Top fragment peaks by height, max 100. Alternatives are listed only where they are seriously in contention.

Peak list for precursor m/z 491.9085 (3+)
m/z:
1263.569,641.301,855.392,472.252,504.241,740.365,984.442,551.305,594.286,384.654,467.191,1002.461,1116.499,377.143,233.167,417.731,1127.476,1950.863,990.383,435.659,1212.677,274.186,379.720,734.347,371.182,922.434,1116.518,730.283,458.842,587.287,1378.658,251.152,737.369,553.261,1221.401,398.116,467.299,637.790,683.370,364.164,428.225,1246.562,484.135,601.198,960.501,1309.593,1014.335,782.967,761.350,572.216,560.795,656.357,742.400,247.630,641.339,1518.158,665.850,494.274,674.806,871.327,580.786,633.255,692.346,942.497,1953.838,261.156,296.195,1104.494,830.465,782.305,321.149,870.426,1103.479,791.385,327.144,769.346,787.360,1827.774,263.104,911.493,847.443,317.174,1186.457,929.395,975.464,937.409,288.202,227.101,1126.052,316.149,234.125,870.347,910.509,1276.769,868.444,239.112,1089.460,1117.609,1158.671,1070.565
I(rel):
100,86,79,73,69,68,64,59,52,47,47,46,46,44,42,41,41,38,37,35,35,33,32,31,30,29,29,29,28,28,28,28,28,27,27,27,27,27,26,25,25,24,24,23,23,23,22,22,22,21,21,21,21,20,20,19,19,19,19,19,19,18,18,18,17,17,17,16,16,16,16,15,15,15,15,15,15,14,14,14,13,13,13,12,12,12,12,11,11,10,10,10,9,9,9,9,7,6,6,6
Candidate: PLFNFDVHDDVR, near certain
Theoretical neutral mass: 1472.7048 Da
Precursor error: -0.8 ppm
Explained intensity: 29%
Bond coverage: 8 of 11
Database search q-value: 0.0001
Source protein: Protein FAM50A (Fam50a, Q9WV03)
Residues: 278-289
Order taken from the database: P1-L2, V11-R12
Fragment assignments: 1263.569 y10+ | 641.301 y5+ | 855.392 y7+ | 472.252 b4+ | 504.241 y4+ | 740.365 y6+ | 984.442 y8-H2O+ | 1002.461 y8+ | 1116.499 y9+ | 377.143 int(NFD) | 274.186 y2+ | 734.347 b6+ | 321.149 y5++

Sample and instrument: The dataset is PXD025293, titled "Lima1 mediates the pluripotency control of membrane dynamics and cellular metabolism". The material is from Mus musculus. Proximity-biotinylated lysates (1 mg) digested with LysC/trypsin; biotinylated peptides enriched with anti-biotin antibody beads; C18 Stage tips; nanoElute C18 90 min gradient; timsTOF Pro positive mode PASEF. Sample conditions: treatment: proximity-dependent biotinylation of Lima1 interactors; extract: anti-biotin antibody enrichment of biotinylated peptides. Digest: trypsin. The mass spectrometer used for acquisition was timsTOF Pro. These are deconvoluted peaks, so an ion of higher charge, the precursor included, can appear at its 1+ m/z.